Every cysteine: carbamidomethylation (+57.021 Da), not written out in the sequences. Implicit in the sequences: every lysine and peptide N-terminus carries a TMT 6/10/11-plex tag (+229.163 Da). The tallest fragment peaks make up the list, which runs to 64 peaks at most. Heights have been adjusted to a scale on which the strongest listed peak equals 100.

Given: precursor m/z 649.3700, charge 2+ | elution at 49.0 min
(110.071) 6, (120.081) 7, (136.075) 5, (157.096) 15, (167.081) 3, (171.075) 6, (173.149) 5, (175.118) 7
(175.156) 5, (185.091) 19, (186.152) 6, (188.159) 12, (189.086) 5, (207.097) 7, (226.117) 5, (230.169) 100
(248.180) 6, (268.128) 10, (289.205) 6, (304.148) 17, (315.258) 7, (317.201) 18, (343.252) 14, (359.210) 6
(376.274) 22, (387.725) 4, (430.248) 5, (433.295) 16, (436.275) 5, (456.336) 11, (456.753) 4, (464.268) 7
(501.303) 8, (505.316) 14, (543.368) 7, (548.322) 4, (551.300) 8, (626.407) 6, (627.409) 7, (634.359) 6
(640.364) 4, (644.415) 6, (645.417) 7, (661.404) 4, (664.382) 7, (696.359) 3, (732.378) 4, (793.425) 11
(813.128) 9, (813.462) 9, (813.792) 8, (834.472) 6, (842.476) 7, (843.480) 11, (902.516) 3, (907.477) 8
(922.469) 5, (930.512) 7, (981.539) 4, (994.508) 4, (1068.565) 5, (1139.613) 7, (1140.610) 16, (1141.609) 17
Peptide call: SFSLEEK (prob. 99%)
Molecular formula: C53[13C]8H98N10[15N]2O18; Monoisotopic mass: 1296.7331 Da; Precursor mass error: -5.9 ppm; Backbone bonds with an ion: 6 of 6; Protein: PIN2/TERF1-interacting telomerase inhibitor 1 (Pinx1, Q9CZX5); Position in protein: 110-116
Ion assignments:
| m/z | ion |
|---|---|
| 376.274 | y1+ |
| 505.316 | y2+ |
| 634.359 | y3+ |
| 834.472 | y5+ |
| 981.539 | y6+ |
| 317.201 | b1+ |
| 464.268 | b2+ |
| 551.300 | b3+ |
| 664.382 | b4+ |
| 793.425 | b5+ |
| 922.469 | b6+ |
| 289.205 | a1+ |
| 436.275 | a2+ |
| 640.364 | parent-H2O++ |
| 120.081 | immonium F |
| 230.169 | tag ion |

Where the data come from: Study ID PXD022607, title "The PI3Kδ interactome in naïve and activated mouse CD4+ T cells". Species of origin: Mus musculus. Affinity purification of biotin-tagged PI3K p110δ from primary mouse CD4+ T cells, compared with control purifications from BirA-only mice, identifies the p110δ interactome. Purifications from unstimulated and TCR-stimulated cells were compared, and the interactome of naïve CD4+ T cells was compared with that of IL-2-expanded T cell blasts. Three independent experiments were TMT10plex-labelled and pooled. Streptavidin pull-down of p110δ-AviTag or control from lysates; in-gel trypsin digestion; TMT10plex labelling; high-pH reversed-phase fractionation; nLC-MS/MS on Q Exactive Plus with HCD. Experimental condition: material: CD4+ T cell blasts; extract: streptavidin affinity purification; mixed: p110δ-AviTag vs control pull-down, unstimulated vs TCR-stimulated. The proteins underwent trypsin digestion. Spectra were recorded on Q Exactive Plus using HCD fragmentation.